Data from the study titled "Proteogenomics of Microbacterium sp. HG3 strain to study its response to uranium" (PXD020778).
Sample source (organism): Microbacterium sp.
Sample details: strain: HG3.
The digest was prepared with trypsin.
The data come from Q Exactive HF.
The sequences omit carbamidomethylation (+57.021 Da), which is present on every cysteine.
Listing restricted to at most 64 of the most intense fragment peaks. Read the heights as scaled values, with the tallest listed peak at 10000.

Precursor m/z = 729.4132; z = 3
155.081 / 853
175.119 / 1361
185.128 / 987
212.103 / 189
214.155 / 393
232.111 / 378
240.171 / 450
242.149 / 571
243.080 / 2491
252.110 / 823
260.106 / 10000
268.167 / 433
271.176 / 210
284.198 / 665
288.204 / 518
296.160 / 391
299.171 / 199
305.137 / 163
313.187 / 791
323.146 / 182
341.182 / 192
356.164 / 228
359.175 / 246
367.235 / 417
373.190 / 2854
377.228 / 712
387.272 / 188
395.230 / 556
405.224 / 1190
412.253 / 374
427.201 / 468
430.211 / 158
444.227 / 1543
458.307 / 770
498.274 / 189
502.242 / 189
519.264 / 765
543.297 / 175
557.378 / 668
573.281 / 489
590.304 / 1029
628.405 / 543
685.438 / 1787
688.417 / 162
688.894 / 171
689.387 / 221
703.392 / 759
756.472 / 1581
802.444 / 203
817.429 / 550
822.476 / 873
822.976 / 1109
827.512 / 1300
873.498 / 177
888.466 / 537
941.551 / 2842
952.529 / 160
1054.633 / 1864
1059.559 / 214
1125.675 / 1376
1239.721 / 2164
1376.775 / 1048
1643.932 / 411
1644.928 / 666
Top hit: MQLAVPGIHNAINAAGAVAVLR - 99%
Calculated mass: 2185.2154 Da | Matched intensity: 88% | Observed mass: 2185.218 Da
Peak identities: 175.119 is y1; 288.204 is y2; 387.272 is y3; 458.307 is y4; 557.378 is y5; 628.405 is y6; 685.438 is y7; 756.472 is y8; 827.512 is y9; 941.551 is y10; 1054.633 is y11; 1125.675 is y12; 1239.721 is y13; 1376.775 is y14; 688.894 is y14(2+); 1643.932 is y17; 822.476 is y17(2+); 260.106 is b2; 373.190 is b3; 444.227 is b4; 543.297 is b5; 271.176 is y2-17; 243.080 is b2-17; 356.164 is b3-17; 427.201 is b4-17; 232.111 is a2; 155.081 is internal-PG; 185.128 is internal-LA; 214.155 is internal-QL-28; 242.149 is internal-QL; 252.110 is internal-HN; 268.167 is internal-AVP; 284.198 is internal-LAV; 299.171 is internal-NAI; 313.187 is internal-QLA; 323.146 is internal-HNA; 367.235 is internal-VPGI; 405.224 is internal-PGIH; 412.253 is internal-QLAV; 519.264 is internal-PGIHN; 590.304 is internal-PGIHNA; 822.976 is y17(2+)+i; 1644.928 is y17+i